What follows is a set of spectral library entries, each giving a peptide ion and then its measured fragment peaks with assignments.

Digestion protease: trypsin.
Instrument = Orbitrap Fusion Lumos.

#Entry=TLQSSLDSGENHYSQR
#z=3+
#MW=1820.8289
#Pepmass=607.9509
Product m/z	Abund	Ion
171.076	31
173.129	66	internal-SL-CO
175.071	31	internal-SS
175.119	82	y1
187.144	819	a2
198.087	41	internal-QS-H2O
199.071	27
201.124	37	internal-SL
215.139	132	b2
216.098	51	internal-QS
242.150	34	internal-LQ
270.145	36
285.120	33
294.182	26
303.178	52	y2
316.151	37	internal-SLD
353.183	31
371.193	46
390.210	247	y3
399.188	28
403.186	25
513.230	44
514.222	32
524.896	36
525.221	29
530.234	33	y9-H2O(2+)
530.729	65	y9-NH3(2+)
553.272	346	y4
587.747	38	y10-H2O(2+)
640.239	28
687.804	33	y12-H2O(2+)
688.291	45	y12-NH3(2+)
690.330	320	y5
770.319	56
786.335	69
787.830	26
804.371	375	y6
878.470	25
900.370	31
915.412	34	y7-H2O
916.394	28	y7-NH3
926.506	31
927.377	26
933.417	114	y7
973.412	78	y8-NH3
990.438	519	y8
1042.440	35
1059.463	27	y9-H2O
1060.450	62	y9-NH3
1077.468	1000	y9
1174.489	34	y10-H2O
1175.478	220	y10-NH3
1192.498	997	y10
1287.552	78
1305.581	283	y11
1357.583	26
1392.611	371	y12
1443.619	39
1461.615	98
1462.645	51
1479.644	381	y13
1554.643	85
1572.666	145
1589.678	535
Posterior probability: 0.99

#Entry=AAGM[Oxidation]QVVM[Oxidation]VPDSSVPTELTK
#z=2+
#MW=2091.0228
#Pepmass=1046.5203
Product m/z	Abund	Ion
199.108	36	internal-PT
248.160	54	y2
255.145	38
276.102	59	internal-M[Oxidation]Q
300.119	53	internal-PDS
310.139	61	internal-PTE-H2O
321.129	37
328.151	112	internal-PTE
339.141	44
346.177	44	internal-VVM[Oxidation]
347.138	57	b4
361.245	53	y3
364.164	55
369.139	63
399.197	54
410.203	55
419.226	51
440.159	36
441.234	102	internal-PTEL
468.209	93
475.199	72	b5
490.286	51	y4
503.229	43
510.266	86	b6-CH4SO
524.270	37
529.240	62
542.281	45	internal-PTELT
546.269	56	a6
556.259	41	b6-H2O
574.268	143	b6
628.309	38
638.312	41
648.315	60
665.239	83
670.377	72	y6-H2O
673.333	63	b7
688.387	1000	y6
732.324	37
756.375	55	b8-CH4SO
795.352	44
820.372	59	b8
874.477	36	y8
915.429	64
919.428	45	b9
926.446	39
948.505	92
961.517	82	y9
1028.496	61
1050.484	37
1063.472	168
1155.589	46	y11-H2O
1163.568	69
1173.598	467	y11
1176.533	164
1272.668	64	y12
1355.687	38
1363.653	47
1454.781	51	y14-CH4SO
1455.732	35
1492.700	39
1518.778	50	y14
1575.734	57
1576.717	65
1688.827	43
Posterior probability: 0.99

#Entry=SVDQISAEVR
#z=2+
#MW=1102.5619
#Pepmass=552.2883
Product m/z	Abund	Ion
110.071	25
114.092	18
120.081	14
129.103	51
130.087	14
133.061	46
136.076	28
147.113	34
159.113	576	a2
175.119	98	y1
183.150	14
187.108	218	b2
197.129	20
214.155	13
215.139	22
226.083	21
227.067	23
238.082	17
244.093	213	internal-DQ
257.162	26	y2-NH3
274.188	181	y2
288.120	25	internal-SAE
302.135	79	b3
312.157	38
315.177	18
319.162	59
343.162	16	internal-VDQ
357.177	20	internal-DQI
371.157	13
403.231	44	y3
412.186	13	b4-H2O
426.200	12
430.196	59	b4
431.189	15
444.212	13	internal-DQIS
474.268	113	y4
518.258	24
534.268	15
543.281	40	b5
544.275	14	y5-NH3
559.288	29
561.301	878	y5
579.264	19
631.342	16
656.374	13	y6-H2O
657.358	13	y6-NH3
674.385	538	y6
705.378	36
722.358	29
732.390	52
784.432	70	y7-H2O
785.417	145	y7-NH3
789.405	25
802.444	322	y7
803.390	14
838.442	14
882.436	21
888.474	17
899.458	32	y8-H2O
900.444	85	y8-NH3
917.470	1000	y8
926.533	51
927.448	13
1026.518	14
Posterior probability: 0.99